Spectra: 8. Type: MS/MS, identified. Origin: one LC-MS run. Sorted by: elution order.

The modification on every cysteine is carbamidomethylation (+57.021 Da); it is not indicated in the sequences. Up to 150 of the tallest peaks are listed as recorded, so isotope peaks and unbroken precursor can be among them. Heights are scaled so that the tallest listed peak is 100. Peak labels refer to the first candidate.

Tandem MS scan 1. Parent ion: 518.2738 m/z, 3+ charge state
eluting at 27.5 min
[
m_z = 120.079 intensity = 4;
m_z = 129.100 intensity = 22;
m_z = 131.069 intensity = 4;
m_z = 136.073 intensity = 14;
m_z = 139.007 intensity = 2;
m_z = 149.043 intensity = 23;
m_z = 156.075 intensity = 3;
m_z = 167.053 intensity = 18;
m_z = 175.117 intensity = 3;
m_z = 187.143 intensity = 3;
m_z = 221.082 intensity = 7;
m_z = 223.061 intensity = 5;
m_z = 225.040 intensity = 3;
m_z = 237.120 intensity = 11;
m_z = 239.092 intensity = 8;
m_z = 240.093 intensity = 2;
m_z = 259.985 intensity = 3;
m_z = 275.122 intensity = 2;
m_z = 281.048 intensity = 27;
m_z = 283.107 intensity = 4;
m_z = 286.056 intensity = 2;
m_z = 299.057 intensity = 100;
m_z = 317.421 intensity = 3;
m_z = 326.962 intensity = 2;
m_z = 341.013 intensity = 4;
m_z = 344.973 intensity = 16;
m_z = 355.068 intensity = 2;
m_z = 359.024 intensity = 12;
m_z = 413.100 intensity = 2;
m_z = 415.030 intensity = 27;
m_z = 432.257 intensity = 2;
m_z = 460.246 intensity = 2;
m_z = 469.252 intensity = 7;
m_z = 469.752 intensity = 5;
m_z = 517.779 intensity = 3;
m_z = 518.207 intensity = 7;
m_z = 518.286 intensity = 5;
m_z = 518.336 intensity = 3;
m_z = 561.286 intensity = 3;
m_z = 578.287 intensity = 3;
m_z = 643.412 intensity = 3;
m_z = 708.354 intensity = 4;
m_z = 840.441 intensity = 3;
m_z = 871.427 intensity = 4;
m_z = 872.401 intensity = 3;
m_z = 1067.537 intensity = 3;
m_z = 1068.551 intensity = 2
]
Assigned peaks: {"175.117": "y1", "432.257": "y3", "708.354": "y5", "871.427": "y6", "1067.537": "y8", "561.286": "b9^2", "120.079": "imm. F", "136.073": "imm. Y"}
Peptide candidates: {"VKEEPVYFEEKR": 0.90}
Modified residues: none; Precursor mass error: +4.0 ppm

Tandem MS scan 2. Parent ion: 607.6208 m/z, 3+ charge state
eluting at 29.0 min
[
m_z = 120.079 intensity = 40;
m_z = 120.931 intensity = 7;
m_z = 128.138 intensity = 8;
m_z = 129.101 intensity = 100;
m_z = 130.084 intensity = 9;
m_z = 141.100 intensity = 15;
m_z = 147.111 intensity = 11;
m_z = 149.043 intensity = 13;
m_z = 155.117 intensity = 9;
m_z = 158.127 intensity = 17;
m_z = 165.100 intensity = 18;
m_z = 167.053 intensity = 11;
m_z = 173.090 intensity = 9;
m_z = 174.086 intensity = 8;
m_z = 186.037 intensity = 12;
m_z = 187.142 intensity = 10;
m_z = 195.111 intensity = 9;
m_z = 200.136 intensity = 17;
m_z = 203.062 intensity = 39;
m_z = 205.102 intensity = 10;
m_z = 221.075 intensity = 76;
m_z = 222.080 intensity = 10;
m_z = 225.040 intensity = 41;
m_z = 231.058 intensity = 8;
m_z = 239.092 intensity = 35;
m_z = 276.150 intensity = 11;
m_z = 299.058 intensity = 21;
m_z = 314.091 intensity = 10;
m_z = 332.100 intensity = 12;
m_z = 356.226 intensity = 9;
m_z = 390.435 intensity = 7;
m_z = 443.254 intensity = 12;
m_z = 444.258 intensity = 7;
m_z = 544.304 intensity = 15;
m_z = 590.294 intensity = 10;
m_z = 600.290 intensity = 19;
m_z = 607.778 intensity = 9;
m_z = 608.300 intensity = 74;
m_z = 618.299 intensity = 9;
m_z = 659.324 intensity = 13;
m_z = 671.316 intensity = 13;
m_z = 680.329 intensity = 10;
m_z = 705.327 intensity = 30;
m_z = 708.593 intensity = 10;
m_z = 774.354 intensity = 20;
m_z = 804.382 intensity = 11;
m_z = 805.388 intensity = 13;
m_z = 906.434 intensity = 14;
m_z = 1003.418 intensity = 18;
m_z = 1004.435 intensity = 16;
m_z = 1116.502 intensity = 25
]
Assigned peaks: {"221.075": "y2", "705.327": "y6", "443.254": "b5", "544.304": "b6", "659.324": "b7", "774.354": "b8", "1003.418": "b10", "1116.502": "b11", "203.062": "y2-H2O", "332.100": "y3-H2O", "671.316": "b13-NH3^2", "356.226": "internal IKN", "222.080": "y2+i", "444.258": "b5+i"}
Peptide candidates: {"KTAAATDDNDIKNIEDS": 0.90}
Modified residues: none; Precursor mass error: -1.6 ppm

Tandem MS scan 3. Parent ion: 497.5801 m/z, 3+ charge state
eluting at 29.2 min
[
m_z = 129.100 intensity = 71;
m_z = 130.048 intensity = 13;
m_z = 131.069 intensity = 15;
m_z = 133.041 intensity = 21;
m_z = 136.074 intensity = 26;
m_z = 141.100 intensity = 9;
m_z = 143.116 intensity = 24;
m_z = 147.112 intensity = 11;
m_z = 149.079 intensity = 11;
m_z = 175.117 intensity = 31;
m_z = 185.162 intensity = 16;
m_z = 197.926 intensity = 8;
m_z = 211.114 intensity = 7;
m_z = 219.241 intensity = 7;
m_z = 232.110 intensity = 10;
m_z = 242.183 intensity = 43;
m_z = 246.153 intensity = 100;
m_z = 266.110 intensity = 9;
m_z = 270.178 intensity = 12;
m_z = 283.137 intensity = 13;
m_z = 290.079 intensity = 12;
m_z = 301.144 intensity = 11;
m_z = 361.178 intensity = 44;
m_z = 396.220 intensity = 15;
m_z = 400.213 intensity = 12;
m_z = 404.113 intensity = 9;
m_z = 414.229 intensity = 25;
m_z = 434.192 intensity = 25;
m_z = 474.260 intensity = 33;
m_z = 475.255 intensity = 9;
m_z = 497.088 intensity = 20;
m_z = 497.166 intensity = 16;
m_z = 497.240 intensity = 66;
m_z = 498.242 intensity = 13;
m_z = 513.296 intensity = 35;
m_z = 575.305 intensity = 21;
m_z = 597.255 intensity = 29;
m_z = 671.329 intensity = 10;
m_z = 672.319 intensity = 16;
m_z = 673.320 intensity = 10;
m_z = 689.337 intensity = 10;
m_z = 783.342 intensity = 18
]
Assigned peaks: {"175.117": "y1", "246.153": "y2", "361.178": "y3", "474.260": "y4", "575.305": "y5", "301.144": "b3", "414.229": "b4", "513.296": "b5", "672.319": "y6-NH3", "283.137": "b3-H2O", "396.220": "b4-H2O", "242.183": "internal KI", "290.079": "internal CE", "133.041": "imm. C(cam)", "673.320": "y6-NH3+i"}
Peptide candidates: {"DGKIVCENTLDAR": 0.99}
Modified residues: only the fixed ones; Precursor mass error: -0.7 ppm

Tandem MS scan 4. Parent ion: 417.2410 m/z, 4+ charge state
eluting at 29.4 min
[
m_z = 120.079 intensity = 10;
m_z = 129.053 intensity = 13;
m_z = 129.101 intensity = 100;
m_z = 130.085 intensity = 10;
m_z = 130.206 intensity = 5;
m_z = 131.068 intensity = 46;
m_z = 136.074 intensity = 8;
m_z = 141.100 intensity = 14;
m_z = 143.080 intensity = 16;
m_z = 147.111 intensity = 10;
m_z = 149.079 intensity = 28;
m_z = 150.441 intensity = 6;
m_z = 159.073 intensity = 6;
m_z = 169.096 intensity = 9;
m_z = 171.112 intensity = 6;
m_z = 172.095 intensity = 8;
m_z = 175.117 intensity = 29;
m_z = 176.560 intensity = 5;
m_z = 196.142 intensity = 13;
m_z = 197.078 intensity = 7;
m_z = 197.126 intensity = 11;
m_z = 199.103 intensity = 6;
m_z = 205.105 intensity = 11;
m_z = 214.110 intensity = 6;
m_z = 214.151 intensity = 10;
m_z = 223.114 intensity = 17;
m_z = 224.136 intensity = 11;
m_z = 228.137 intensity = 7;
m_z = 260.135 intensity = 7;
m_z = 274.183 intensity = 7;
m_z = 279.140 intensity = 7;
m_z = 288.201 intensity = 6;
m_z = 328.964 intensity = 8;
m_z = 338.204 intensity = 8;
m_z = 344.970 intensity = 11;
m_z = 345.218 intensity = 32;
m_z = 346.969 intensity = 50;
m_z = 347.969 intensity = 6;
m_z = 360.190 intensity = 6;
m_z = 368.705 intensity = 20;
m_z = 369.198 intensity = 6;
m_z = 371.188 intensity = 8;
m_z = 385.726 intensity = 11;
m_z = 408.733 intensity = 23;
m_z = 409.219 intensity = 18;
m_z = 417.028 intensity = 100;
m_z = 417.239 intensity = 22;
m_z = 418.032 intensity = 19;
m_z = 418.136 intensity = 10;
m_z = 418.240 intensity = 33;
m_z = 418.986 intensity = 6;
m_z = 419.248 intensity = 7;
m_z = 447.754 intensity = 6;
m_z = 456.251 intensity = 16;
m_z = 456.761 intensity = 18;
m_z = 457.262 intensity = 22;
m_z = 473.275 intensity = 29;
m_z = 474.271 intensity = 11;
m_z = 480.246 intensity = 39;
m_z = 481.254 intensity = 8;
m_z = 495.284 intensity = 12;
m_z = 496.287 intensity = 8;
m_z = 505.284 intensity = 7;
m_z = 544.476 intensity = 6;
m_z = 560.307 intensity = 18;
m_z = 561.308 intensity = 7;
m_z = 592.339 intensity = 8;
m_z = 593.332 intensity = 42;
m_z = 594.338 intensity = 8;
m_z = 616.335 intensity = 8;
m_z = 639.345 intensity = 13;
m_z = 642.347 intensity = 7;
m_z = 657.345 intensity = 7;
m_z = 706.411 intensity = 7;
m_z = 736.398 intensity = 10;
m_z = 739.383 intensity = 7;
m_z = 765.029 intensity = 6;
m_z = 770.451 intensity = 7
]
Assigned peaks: {"175.117": "y1", "274.183": "y2", "345.218": "y3", "473.275": "y4", "560.307": "y5", "143.080": "b2", "616.335": "b6", "456.761": "b9^2", "505.284": "b10^2", "456.251": "y4-NH3", "639.345": "y6-H2O", "736.398": "y7-H2O", "368.705": "y7-H2O^2", "369.198": "y7-NH3^2", "447.754": "b9-H2O^2", "495.284": "internal PTKPA", "592.339": "internal PTKPAP", "120.079": "imm. F", "496.287": "internal PTKPA+i", "561.308": "y5+i"}
Peptide candidates: {"AAKFPTKPAPPSQAVR": 0.99}
Modified residues: none; Precursor mass error: -0.8 ppm; Source protein: RGG repeats nuclear RNA binding protein C (RGGC, Q9LVT8); Taxon: Arabidopsis thaliana

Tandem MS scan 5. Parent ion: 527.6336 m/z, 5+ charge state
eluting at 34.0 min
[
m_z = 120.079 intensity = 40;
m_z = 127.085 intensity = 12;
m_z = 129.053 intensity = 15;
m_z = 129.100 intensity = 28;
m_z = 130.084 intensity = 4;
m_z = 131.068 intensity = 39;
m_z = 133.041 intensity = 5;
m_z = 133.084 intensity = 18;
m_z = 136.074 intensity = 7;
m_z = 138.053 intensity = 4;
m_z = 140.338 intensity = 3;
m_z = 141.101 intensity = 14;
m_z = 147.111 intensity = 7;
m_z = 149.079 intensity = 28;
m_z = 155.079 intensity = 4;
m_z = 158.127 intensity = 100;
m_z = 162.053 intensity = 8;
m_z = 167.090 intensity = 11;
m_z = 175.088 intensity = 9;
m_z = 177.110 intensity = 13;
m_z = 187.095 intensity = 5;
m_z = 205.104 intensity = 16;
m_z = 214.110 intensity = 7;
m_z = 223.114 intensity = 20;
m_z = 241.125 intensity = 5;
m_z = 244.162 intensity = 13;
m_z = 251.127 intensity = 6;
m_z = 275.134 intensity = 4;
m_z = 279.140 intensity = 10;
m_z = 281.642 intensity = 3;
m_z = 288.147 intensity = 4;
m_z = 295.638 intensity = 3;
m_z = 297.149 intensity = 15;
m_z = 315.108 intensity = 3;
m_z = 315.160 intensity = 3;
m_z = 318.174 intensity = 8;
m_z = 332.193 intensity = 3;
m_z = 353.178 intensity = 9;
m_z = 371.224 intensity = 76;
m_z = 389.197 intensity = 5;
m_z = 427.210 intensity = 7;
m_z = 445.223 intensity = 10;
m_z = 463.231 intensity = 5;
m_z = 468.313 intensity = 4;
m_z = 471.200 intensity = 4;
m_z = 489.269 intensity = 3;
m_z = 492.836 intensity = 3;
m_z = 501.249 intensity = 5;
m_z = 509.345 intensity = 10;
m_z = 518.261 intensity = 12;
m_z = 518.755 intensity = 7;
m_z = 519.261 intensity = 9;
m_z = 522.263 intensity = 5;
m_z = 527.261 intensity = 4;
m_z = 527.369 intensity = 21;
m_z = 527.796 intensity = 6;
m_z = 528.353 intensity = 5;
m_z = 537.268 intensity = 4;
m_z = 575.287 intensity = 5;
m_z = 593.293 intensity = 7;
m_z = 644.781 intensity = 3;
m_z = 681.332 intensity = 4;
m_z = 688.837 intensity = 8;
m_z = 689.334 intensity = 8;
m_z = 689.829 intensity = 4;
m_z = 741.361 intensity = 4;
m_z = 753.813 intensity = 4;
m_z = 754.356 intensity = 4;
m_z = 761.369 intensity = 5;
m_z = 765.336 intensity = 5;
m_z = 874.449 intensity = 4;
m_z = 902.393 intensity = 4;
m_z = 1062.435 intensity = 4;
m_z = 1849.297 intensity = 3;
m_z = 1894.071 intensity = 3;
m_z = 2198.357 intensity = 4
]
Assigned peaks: {"147.111": "y1", "318.174": "y4", "522.263": "y6", "765.336": "y8", "902.393": "y9", "1062.435": "y10", "753.813": "y14^2", "295.638": "b5^2", "644.781": "b11^2", "129.100": "y1-H2O", "130.084": "y1-NH3", "120.079": "imm. F", "133.041": "imm. C(cam)"}
Peptide candidates: {"FKGPCVSTHNCANVCHNEGFGGGK": 0.90}
Modified residues: only the fixed ones; Precursor mass error: -0.2 ppm; Source protein: Defensin-like protein 1 (PDF2.3, Q9ZUL7); Taxon: Arabidopsis thaliana

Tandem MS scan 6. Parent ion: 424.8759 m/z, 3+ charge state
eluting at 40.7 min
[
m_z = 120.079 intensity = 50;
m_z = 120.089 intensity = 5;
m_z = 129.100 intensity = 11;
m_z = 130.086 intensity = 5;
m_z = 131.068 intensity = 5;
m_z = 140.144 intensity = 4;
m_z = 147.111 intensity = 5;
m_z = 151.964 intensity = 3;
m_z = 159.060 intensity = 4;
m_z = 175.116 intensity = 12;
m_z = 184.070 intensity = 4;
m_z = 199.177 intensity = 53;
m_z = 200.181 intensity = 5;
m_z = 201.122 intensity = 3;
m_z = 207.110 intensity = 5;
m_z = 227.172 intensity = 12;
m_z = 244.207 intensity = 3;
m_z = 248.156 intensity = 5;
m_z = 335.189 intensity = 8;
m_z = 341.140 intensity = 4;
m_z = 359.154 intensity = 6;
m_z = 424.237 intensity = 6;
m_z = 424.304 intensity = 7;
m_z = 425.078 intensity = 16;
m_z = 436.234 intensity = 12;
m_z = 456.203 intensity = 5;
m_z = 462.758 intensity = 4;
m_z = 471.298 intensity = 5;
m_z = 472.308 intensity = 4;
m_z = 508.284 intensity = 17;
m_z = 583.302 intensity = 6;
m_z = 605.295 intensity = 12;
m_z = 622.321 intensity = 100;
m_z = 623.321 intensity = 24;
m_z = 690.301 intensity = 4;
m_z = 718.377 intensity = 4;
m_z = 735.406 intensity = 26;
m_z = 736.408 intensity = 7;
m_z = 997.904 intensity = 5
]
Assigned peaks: {"147.111": "y1", "248.156": "y2", "335.189": "y3", "436.234": "y4", "583.302": "y5", "359.154": "b3", "456.203": "b4", "690.301": "b6", "129.100": "y1-H2O", "130.086": "y1-NH3", "341.140": "b3-H2O", "120.079": "imm. F"}
Peptide candidates: {"DKDPFSFTSTK": 0.99}
Modified residues: none; Precursor mass error: +2.0 ppm

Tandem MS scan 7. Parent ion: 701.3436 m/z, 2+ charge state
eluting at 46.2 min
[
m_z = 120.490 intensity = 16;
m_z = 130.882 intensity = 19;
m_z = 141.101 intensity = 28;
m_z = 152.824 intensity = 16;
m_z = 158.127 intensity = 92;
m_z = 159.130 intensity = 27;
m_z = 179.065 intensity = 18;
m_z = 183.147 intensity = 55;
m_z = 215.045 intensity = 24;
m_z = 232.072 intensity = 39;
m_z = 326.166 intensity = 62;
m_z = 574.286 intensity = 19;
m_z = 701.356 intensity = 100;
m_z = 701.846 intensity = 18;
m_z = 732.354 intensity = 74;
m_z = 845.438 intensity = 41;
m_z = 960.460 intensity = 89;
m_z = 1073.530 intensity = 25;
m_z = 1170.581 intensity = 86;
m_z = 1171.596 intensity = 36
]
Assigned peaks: {"574.286": "y5", "732.354": "y7", "845.438": "y8", "960.460": "y9", "232.072": "b2", "326.166": "internal PLD"}
Peptide candidates: {"ACPLDLGTVNEGR": 0.90}
Modified residues: only the fixed ones; Precursor mass error: +0.6 ppm

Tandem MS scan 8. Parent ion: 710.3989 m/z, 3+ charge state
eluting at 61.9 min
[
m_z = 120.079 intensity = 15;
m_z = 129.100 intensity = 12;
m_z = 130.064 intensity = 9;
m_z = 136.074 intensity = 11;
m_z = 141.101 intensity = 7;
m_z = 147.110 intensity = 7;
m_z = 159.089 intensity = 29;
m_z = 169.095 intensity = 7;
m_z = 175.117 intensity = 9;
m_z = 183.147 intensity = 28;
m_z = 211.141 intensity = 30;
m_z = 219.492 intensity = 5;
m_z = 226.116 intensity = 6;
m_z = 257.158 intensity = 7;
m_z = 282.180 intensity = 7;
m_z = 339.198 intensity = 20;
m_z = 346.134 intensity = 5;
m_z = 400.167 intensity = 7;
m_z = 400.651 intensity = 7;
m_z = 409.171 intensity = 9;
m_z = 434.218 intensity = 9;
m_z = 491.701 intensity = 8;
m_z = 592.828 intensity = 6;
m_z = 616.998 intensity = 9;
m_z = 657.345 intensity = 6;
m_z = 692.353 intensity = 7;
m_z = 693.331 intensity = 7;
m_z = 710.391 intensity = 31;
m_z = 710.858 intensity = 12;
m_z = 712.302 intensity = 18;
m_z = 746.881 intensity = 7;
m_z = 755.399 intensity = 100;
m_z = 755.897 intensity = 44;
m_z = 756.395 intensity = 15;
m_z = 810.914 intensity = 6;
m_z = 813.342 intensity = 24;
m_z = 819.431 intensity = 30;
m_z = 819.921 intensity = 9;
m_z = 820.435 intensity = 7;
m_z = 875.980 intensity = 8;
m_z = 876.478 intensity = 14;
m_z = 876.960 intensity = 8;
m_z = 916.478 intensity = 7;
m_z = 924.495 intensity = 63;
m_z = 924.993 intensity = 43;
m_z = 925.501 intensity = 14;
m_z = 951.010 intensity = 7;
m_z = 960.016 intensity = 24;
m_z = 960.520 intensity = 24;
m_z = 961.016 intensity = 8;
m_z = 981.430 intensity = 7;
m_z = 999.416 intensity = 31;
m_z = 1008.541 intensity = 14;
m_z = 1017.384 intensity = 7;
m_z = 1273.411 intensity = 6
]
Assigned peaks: {"175.117": "y1", "592.828": "y11^2", "657.345": "y12^2", "755.399": "y14^2", "819.431": "y15^2", "875.980": "y16^2", "924.495": "y17^2", "960.016": "y18^2", "1008.541": "y19^2", "211.141": "b2", "282.180": "b3", "746.881": "y14-NH3^2", "810.914": "y15-NH3^2", "951.010": "y18-H2O^2", "876.478": "b17-H2O^2", "876.960": "b17-NH3^2", "183.147": "a2", "710.391": "parent^3", "141.101": "internal PA-CO", "169.095": "internal PA", "226.116": "internal QP", "339.198": "internal PLQ", "346.134": "internal SSGN", "755.897": "y14^2+i", "756.395": "y14^2+2i", "924.993": "y17^2+i", "925.501": "y17^2+2i", "960.520": "y18^2+i", "961.016": "y18^2+2i"}
Peptide candidates: {"LPAPLQPVESSGNRIPLGQR": 0.90}
Modified residues: none; Precursor mass error: -0.2 ppm

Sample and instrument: Origin (species): Arabidopsis thaliana. The study asks how the Arabidopsis circadian clock keeps a period near 24 h across ambient temperatures, focusing on the clock proteins TOC1 and PRR5 and their temperature-dependent degradation by the E3 ligase LKP2. These proteomics runs compare plants at 12 °C and 28 °C. The enzyme used for digestion was trypsin. The instrument in this experiment was Orbitrap Exploris 480; ions were fragmented by HCD.